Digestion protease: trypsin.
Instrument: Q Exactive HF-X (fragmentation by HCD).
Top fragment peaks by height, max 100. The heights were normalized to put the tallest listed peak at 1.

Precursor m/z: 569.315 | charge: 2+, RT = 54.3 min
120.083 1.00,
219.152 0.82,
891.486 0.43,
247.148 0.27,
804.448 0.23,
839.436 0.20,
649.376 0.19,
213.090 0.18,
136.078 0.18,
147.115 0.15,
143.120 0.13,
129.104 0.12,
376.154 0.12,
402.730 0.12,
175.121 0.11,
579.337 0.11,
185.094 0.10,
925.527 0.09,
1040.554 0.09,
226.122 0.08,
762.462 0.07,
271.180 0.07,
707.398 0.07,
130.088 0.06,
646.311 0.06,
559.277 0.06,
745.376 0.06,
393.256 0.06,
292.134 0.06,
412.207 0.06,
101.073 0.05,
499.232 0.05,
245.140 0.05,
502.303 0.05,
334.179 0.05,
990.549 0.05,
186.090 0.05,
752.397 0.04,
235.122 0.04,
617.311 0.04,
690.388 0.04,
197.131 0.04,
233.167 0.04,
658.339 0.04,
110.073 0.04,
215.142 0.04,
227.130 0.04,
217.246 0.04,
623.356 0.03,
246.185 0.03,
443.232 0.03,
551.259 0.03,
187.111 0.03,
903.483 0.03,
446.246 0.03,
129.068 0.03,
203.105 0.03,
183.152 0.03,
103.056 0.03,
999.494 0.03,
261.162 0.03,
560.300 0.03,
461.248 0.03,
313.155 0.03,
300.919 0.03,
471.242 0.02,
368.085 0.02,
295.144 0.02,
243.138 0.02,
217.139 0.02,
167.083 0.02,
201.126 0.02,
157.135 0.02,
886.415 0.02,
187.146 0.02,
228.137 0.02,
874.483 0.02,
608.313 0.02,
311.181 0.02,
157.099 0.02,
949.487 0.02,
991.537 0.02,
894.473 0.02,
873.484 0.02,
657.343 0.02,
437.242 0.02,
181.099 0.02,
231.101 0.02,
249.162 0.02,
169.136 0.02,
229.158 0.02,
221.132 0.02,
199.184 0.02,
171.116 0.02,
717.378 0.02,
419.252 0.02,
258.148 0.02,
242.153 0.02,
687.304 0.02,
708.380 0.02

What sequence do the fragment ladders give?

A precursor at m/z 569.315 with charge 2+ means a neutral mass of 1136.615 Da.

Stepping through the y ions from the C-terminus, beginning from water plus a proton (19.018):
y1 147.115: +128.097 = K
y2 246.185: +99.070 = V
y3 393.256: +147.071 = F
y4 579.337: +186.081 = W
y5 707.398: +128.061 = Q
y6 804.448: +97.050 = P
y7 891.486: +87.038 = S
y8 990.549: +99.063 = V
Gap between the last y ion and the whole peptide (MH+): 147.07 = F

Reading from the N-terminal end, the b series starts at a proton (1.007):
b2 247.148: +246.141 = a gap consistent with F + V
b3 334.179: +87.031 = S
b(n) 745.376: +411.197 = residues not identified by this step
From the last b ion to the whole peptide (MH+ - H2O): 374.24 = residues not identified by this step

Calculated mass 1136.602 Da; matched peptide FVSPQWFVK.

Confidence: 99%
What each peak is: 101.073 imm Q, 120.083 imm F, 129.104 y_1-H2O, 130.088 y_1-NH3, 147.115 y_1, 157.099 internal-SP-CO, 167.083 internal-SP-H2O, 185.094 internal-SP, 187.111 internal-VS, 219.152 a_2, 226.122 internal-PQ, 229.158 y_2-NH3, 246.185 y_2, 247.148 b_2, 295.144 internal-SPQ-H2O, 313.155 internal-SPQ, 334.179 b_3, 393.256 y_3, 402.730 y_6^2, 412.207 internal-PQW, 437.242 y_7-H2O^2, 446.246 y_7^2, 559.277 internal-PQWF, 579.337 y_4, 707.398 y_5, 717.378 a_6, 745.376 b_6, 804.448 y_6, 891.486 y_7, 990.549 y_8